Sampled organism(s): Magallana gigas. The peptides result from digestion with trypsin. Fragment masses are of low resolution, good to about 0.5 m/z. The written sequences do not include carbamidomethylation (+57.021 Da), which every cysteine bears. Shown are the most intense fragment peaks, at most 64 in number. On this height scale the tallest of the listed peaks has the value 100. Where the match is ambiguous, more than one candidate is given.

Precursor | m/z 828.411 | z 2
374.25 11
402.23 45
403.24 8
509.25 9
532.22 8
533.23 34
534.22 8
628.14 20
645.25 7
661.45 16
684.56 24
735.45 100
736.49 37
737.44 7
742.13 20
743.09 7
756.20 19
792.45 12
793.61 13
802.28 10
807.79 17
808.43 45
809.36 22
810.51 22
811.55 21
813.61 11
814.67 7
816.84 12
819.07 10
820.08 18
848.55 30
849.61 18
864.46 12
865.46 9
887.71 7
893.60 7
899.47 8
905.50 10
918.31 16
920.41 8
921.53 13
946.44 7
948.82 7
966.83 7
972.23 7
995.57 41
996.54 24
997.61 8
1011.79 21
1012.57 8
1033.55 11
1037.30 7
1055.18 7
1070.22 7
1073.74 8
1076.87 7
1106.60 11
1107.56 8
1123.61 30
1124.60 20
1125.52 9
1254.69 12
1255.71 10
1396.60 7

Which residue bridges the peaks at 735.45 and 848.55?
The peaks are 113.10 apart, matching leucine or isoleucine (L/I) with residue mass 113.08.

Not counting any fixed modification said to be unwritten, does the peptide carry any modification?
Yes, modified as follows: acetylation on the N-terminus.

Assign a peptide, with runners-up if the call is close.
[+42.0106]-MDLMQFLPESFKK (0.99)

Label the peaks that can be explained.
374.25 = a3; 402.23 = b3; 403.24 = b3 13C; 509.25 = y4; 533.23 = b4; 534.22 = b4 13C; 628.14 = y10²⁺; 661.45 = b5; 684.56 = y11²⁺; 735.45 = y6; 736.49 = y6 13C; 742.13 = y12²⁺; 808.43 = b6; 809.36 = b6 13C; 848.55 = y7; 849.61 = y7 13C; 921.53 = b7; 995.57 = y8; 996.54 = y8 13C; 1106.60 = y9-NH3; 1107.56 = y9-NH3 13C; 1123.61 = y9; 1124.60 = y9 13C; 1254.69 = y10; 1255.71 = y10 13C

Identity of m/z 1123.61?
You are looking at y9 at m/z 1123.61, which corresponds to the last 9 residues (QFLPESFKK), charge 1+.

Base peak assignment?
m/z 735.45, ion y6, the last 6 residues (PESFKK), charge 1+.

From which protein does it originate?
Signal peptidase complex subunit 1 (A0A8W8K4P9), residues 1 to 13.

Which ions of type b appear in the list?
b3, b4, b5, b6 and b7.